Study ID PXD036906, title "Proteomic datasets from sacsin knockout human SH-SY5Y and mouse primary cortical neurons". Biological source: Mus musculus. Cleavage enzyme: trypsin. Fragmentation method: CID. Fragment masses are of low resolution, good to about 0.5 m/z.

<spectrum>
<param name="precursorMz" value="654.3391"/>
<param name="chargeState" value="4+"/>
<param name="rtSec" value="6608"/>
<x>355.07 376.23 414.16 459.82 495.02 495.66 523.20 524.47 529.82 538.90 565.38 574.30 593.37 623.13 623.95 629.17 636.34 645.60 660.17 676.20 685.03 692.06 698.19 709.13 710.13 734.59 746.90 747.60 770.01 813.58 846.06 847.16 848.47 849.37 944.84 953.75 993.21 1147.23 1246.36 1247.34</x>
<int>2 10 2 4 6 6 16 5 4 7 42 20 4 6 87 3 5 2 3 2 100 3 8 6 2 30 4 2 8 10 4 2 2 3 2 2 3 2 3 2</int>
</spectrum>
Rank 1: [+229.1629]-GTLQC[+57.0215]EASAVPSAEFQWFK[+229.1629]
Estimated probability: 99%
Next best: none in contention
Modifications: a TMT 6/10/11-plex tag on the N-terminus, carbamidomethylation on C5 and a TMT 6/10/11-plex tag on K19
Monoisotopic mass: 2613.3303 Da
Backbone bonds with an ion: 9 of 18
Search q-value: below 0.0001
Taxon: Mus musculus
Stretches of unproven order: G1-Q4, C5-A7, S12-Q16
Ions assigned: 376.23 y1+; 523.20 y2+; 709.13 y3+; 355.07 y3++; 636.34 y8++; 685.03 y9++; 734.59 y10++; 770.01 y11++; 813.58 y12++; 629.17 b4+; 1147.23 b9+; 574.30 b9++; 1246.36 b10+; 623.95 b10++; 565.38 b9-H2O++; 710.13 y3+ 13C; 1247.34 b10+ 13C